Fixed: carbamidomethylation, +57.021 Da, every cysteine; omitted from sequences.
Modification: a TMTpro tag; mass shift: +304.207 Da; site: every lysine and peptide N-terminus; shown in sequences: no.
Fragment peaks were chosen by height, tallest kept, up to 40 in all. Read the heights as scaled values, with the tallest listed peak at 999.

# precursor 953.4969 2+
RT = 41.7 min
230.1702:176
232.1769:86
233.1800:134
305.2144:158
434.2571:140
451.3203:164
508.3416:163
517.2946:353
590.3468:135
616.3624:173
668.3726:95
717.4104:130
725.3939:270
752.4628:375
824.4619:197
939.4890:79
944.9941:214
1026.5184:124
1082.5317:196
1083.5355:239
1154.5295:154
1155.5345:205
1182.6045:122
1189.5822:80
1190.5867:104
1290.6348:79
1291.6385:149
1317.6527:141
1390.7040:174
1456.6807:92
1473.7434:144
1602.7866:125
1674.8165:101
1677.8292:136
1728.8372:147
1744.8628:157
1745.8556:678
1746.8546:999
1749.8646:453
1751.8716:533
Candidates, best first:
- EGVSSTCEPFGK: 0.90
Formula: C70[13C]14H134N16[15N]4O27S | Calculated monoisotopic mass: 1904.9799 Da | Mass error: -0.3 ppm | Matched intensity: 18% | Backbone bonds with an ion: 5 of 11 | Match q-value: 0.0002 | Source protein: Synaptosomal-associated protein 47 (Snap47, Q8R570) | Location: 194-205
Marked peaks: y1 at 451.3203, y2 at 508.3416, y4 at 752.4628, b1 at 434.2571, b3 at 590.3468, b8 at 1154.5295, tag ion at 305.2144, b8 isotope at 1155.5345
Probably co-isolated: PDVTYSDVGGCK/2 at m/z 953.50, with b2 at 517.2946, b3 at 616.3624, y3 at 668.3726, b4 at 717.4104, y4 at 725.3939, y5 at 824.4619, y6 at 939.4890, y7 at 1026.5184, b7 at 1082.5317, y8 at 1189.5822, y9 at 1290.6348

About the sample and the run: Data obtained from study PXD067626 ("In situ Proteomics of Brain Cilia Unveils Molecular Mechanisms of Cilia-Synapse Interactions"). Sample origin: Mus musculus. Recorded for this sample: extract: streptavidin-enriched biotinylated proteins; fraction: fraction 5. Enzymatic digestion was performed using trypsin. Dissociation method: HCD.